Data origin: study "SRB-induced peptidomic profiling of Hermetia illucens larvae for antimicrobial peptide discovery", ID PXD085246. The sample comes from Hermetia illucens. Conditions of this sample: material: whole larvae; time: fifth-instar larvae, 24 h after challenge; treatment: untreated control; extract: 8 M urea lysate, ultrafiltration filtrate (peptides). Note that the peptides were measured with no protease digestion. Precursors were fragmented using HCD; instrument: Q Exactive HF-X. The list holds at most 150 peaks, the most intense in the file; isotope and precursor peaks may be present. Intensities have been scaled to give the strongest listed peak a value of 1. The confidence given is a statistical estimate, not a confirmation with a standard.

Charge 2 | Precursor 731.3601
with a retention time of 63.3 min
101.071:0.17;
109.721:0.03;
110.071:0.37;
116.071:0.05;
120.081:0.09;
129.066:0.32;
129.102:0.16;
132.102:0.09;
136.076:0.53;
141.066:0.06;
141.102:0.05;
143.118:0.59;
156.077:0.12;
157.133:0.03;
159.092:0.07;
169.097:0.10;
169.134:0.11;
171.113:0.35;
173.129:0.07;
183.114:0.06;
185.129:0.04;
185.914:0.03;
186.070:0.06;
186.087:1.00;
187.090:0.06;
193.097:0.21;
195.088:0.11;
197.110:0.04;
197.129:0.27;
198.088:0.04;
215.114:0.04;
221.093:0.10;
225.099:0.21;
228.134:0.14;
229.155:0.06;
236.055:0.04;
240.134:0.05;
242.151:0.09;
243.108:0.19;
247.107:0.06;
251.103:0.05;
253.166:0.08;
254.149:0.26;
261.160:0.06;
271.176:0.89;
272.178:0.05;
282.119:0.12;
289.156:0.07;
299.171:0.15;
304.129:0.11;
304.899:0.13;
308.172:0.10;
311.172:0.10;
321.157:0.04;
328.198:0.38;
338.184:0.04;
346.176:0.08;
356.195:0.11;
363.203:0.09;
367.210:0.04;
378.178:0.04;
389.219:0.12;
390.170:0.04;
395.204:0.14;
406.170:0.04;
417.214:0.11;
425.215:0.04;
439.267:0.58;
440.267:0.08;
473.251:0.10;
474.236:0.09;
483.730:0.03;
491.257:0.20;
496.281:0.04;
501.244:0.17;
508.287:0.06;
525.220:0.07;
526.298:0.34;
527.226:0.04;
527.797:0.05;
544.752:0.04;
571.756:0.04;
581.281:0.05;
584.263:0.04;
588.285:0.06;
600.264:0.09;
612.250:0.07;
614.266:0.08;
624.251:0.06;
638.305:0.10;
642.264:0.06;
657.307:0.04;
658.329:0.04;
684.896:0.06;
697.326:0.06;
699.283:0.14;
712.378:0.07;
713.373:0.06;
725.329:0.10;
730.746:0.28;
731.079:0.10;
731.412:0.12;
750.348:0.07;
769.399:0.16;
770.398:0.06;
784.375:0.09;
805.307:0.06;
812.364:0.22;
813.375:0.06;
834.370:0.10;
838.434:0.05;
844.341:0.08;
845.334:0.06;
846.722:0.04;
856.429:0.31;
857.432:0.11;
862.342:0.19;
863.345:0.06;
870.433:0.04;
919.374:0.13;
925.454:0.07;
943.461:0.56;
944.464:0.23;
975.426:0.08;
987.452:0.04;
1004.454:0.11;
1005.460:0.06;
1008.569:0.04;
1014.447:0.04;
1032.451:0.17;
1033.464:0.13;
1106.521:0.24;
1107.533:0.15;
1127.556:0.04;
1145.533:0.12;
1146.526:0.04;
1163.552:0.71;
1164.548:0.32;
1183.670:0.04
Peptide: GAGLGYSSGWSHGLI (prob. 99%)
Modifications: none
Mass error: +0.6 ppm
Cleavages seen: 11 of 14
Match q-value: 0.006
Protein: Uncharacterized protein (HERILL_LOCUS8684, A0A7R8URU7)
Location: 560-574
Fragment assignments: 101.071 = a2, 110.071 = H immonium, 129.066 = b2, 132.102 = y1, 136.076 = Y immonium, 143.118 = int. GL-CO, 159.092 = W immonium, 171.113 = int. GL, 186.087 = b3, 187.090 = b3 isotope, 193.097 = int. GY-CO, 195.088 = int. HG, 221.093 = int. GY, 225.099 = int. SH, 228.134 = int. GLG, 242.151 = int. AGL, 251.103 = int. YS, 271.176 = a4, 272.178 = a4 isotope, 282.119 = int. SHG, 299.171 = b4, 308.172 = int. HGL, 328.198 = a5, 338.184 = b5-H2O, 356.195 = b5, 395.204 = int. SHGL, 439.267 = y4, 440.267 = y4 isotope, 501.244 = b6-H2O, 508.287 = y5-H2O, 526.298 = y5, 571.756 = b12-H2O(2+), 588.285 = b7-H2O, 600.264 = b13-H2O(2+), 658.329 = y13-H2O(2+), 712.378 = y6, 750.348 = b9, 769.399 = y7, 770.398 = y7 isotope, 856.429 = y8, 857.432 = y8 isotope, 925.454 = y9-H2O, 943.461 = y9, 944.464 = y9 isotope, 1106.521 = y10, 1107.533 = y10 isotope, 1145.533 = y11-H2O, 1163.552 = y11, 1164.548 = y11 isotope